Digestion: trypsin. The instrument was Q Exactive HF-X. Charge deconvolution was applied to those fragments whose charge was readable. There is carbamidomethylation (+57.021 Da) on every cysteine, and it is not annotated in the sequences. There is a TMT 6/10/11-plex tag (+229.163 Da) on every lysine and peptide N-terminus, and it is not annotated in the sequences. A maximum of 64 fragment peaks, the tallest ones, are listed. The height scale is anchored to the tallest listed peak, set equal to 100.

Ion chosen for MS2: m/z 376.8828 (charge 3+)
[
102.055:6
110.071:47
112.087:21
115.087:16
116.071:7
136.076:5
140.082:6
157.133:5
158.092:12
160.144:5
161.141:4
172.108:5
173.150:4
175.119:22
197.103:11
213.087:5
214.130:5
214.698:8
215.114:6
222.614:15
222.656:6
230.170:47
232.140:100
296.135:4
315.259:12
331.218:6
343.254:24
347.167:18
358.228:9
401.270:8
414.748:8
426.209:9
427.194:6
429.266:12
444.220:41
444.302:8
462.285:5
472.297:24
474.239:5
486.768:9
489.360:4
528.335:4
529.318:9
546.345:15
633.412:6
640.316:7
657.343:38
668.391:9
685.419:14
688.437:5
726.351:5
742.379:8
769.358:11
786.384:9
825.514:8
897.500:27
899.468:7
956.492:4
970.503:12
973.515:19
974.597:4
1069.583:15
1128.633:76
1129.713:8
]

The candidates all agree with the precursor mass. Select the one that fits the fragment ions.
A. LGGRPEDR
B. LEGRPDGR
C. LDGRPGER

B
A count of matched b and y ions gives 3 for A, 12 for B and 3 for C.

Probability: 99%
Fragment ions: Imm-E 102.055 | Imm-R-NH3 112.087 | y1-NH3 158.092 | y1 175.119 | int PD 213.087 | y2-H2O 214.130 | y2-NH3 215.114 | y4²⁺ 222.614 | whole tag 230.170 | y2 232.140 | a1 315.259 | b1 343.254 | y3 347.167 | y4-H2O 426.209 | y4-NH3 427.194 | y4 444.220 | a2 444.302 | b2 472.297 | b3 529.318 | y6-NH3 640.316 | y6 657.343 | b4-NH3 668.391 | b4 685.419 | y7-NH3 769.358 | y7 786.384 | b6 897.500 | precursor 1128.633